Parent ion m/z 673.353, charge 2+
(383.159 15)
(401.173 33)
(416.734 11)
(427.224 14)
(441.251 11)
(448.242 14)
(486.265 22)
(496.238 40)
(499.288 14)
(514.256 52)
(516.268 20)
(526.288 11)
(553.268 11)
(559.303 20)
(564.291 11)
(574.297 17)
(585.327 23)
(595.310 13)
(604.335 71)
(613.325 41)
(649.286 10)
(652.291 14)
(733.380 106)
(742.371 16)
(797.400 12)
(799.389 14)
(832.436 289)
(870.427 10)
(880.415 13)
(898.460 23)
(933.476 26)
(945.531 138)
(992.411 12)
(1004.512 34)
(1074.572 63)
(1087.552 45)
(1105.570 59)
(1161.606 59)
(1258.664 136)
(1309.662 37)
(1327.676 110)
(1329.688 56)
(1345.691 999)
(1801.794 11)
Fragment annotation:
| m/z | ion |
|---|---|
| 1345.691 | precursor |
| 945.531 | y9 |
| 1258.664 | y12 |
| 733.380 | y7 |
| 604.335 | y6 |
| 1074.572 | y10 |
| 1161.606 | y11 |
| 514.256 | b5 |
| 613.325 | b6 |
| 496.238 | b5-18 |
| 401.173 | b4 |
| 898.460 | b9 |
| 585.327 | a6 |
| 742.371 | b7 |
| 383.159 | b4-18 |
| 799.389 | b8 |
| 427.224 | int PSEL |
| 448.242 | y4 |
| 595.310 | b6-18 |
| 526.288 | int PSELV |
| 416.734 | y8^2+ |
Peptide call: SPSELVEGVTAEK (confidence 0.99)
Formula: C57H96N14O23; Share of listed intensity explained: 69%; Backbone bonds with an ion: 9 of 12; Precursor neutral mass: 1344.691 Da
Further peaks fit a co-eluting peptide: LETATPEMLGSAK/2 at m/z 674.35, with b5 516.268, y8 832.436, y9 933.476, y10 1004.512, y11 1105.570

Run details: The sample derives from Phytophthora nicotianae. Protease used: trypsin. The mass spectrometer used for acquisition was timsTOF Pro.